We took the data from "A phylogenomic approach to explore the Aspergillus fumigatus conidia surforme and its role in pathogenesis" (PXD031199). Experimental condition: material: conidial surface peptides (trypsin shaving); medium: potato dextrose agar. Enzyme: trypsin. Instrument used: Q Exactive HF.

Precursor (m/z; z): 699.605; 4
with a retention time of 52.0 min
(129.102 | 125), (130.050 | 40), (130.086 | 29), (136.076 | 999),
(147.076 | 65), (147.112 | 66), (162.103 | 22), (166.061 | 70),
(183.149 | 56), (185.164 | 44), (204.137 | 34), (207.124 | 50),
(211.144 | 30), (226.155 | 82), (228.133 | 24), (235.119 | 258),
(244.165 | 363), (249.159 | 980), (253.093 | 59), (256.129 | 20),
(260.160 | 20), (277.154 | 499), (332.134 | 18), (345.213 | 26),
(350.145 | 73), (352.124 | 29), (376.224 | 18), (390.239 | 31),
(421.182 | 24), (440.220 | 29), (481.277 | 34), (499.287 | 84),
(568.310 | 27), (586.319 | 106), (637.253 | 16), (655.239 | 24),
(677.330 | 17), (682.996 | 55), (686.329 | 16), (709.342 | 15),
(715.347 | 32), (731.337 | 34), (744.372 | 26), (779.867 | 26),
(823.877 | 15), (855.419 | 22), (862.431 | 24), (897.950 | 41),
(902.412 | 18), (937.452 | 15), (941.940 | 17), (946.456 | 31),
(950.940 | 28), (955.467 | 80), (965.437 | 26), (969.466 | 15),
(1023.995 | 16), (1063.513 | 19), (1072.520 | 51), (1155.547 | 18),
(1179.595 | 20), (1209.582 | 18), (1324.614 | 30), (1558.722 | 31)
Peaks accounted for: 147.112 = y1 +K, 244.165 = y2 +P, 345.213 = y3 +T, 499.287 = y5 +PG, 586.319 = y6 +S, 855.419 = y9 +GPD, 969.466 = y10 +N, 1179.595 = y12 +PI, 862.431 = y17++, 897.950 = y18++ +A, 955.467 = y19++ +D, 1023.995 = y20++ +H, 682.996 = y20+++, 1072.520 = y21++ +P, 715.347 = y21+++, 277.154 = b2 +YI, 440.220 = b3 +Y, 129.102 = y1-H2O, 130.086 = y1-NH3, 226.155 = y2-H2O, 481.277 = y5-H2O, 568.310 = y6-H2O, 946.456 = y19-H2O++, 1063.513 = y21-H2O++, 686.329 = b12-H2O++, 249.159 = a2, 183.149 = internal PI-CO, 207.124 = internal PH-CO, 211.144 = internal PI, 228.133 = internal IN, 235.119 = internal PH, 253.093 = internal HD, 256.129 = internal PGT, 350.145 = internal PHD, 376.224 = internal YLV, 390.239 = internal IYL, 421.182 = internal PHDA, 637.253 = internal PHDASE, 136.076 = immonium Y
Rank 1: YIYLVPHDASETARPINGPDSPGTPK
How sure: 0.99
Modifications: none; Calculated mass: 2794.3926 Da; Explained intensity: 87%; Precursor neutral mass: 2794.391 Da; Stretches of unproven order: Y1-I2, L4-V5, S10-R14, P15-I16, G18-D20, P22-G23